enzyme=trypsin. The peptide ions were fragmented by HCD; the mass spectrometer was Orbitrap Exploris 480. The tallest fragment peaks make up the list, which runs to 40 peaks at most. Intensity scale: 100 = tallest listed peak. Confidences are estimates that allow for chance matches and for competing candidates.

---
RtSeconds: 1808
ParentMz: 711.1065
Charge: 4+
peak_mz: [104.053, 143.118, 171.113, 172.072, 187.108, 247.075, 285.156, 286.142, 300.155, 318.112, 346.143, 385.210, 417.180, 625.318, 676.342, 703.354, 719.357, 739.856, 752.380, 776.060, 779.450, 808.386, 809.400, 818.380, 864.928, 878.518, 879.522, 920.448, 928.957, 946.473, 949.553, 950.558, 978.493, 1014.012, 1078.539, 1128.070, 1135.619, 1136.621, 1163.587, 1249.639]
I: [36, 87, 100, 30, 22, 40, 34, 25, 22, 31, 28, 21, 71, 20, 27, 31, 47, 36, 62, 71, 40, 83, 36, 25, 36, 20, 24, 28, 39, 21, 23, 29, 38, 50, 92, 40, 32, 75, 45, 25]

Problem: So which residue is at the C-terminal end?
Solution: Arginine, R.

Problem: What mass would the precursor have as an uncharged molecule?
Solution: The value is 2840.397 Da, the product of (m/z − 1.00728) and 4.

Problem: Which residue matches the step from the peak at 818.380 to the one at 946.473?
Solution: Peak-to-peak difference 128.093; matches lysine (K), residue mass 128.095.

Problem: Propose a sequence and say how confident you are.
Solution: VAMDVAVEAVQIHGGN[+0.9840]GFVKDYHVER
Assignment confidence: 95%

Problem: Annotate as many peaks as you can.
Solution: immonium M = 104.053, a2 = 143.118, b2 = 171.113, internal MD = 247.075, internal DVA = 286.142, internal AVE = 300.155, internal AMD = 318.112, internal MDV = 346.143, internal DVAV = 385.210, b4 = 417.180, y10++ = 625.318, y18+++ = 676.342, y5 = 703.354, y19+++ = 719.357, y13++ = 739.856, y20+++ = 752.380, y21+++ = 776.060, y14++ = 808.386, y6 = 818.380, y15++ = 864.928, y16-NH3++ = 920.448, y16++ = 928.957, y7 = 946.473, y17++ = 978.493, y18++ = 1014.012, y19++ = 1078.539, y20++ = 1128.070, y21++ = 1163.587, y10 = 1249.639

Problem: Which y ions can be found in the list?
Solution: y5, y6, y7, y10, y13, y14, y15, y16, y17, y18, y19, y20 and y21.

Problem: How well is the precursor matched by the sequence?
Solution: The theoretical m/z is 711.1052, which gives an error of +1.9 ppm.

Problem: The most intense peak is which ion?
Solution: You are looking at b2 at m/z 171.113, which corresponds to the first 2 residues (VA), charge 1+.

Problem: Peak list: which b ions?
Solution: b2 and b4.